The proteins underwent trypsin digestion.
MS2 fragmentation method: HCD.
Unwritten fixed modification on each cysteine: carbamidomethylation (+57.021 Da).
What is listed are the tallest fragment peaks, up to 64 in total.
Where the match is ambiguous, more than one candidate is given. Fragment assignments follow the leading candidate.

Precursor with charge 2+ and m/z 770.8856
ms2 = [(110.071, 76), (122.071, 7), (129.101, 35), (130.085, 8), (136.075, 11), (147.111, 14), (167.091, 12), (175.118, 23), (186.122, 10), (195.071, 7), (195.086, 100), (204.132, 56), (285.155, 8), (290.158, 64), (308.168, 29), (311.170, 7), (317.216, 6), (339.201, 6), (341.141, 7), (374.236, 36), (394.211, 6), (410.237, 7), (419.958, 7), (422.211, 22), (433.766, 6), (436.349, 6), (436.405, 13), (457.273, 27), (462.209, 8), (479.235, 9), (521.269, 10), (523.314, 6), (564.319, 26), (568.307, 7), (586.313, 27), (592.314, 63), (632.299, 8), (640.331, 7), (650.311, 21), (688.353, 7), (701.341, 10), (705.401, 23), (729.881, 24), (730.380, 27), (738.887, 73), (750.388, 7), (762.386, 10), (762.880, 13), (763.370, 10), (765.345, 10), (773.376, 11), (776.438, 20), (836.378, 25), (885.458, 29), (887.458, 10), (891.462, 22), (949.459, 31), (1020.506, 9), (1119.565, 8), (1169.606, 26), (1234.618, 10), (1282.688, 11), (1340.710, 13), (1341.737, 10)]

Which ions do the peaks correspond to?
ion	m/z
imm. H	110.07
y1-H2O	129.10
y1-NH3	130.09
y1	147.11
a2	167.09
y2-H2O	186.12
b2	195.09
y2	204.13
internal GLN	285.16
b3-H2O	290.16
b3	308.17
y3	317.22
y4	374.24
b4	422.21
y5-CH4SO	457.27
b5-NH3	462.21
b5	479.24
y5	521.27
a6	564.32
y6-CH4SO	586.31
b6	592.31
y6-H2O	632.30
y6	650.31
y7-CH4SO	701.34
b7	705.40
p-CH4SO++	738.89
p-NH3++	762.39
y7	765.35
b8	776.44
y8	836.38
y9-CH4SO	885.46
b9	891.46
y9	949.46
b10	1020.51
y11	1119.57
y12-CH4SO	1169.61
y13-CH4SO	1282.69

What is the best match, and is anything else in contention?
HGLNGILADEM(+15.99)GLGK (confident)

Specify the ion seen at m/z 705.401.
Assignment for m/z 705.401: b7, i.e. the first 7 residues (HGLNGIL), charge 1+.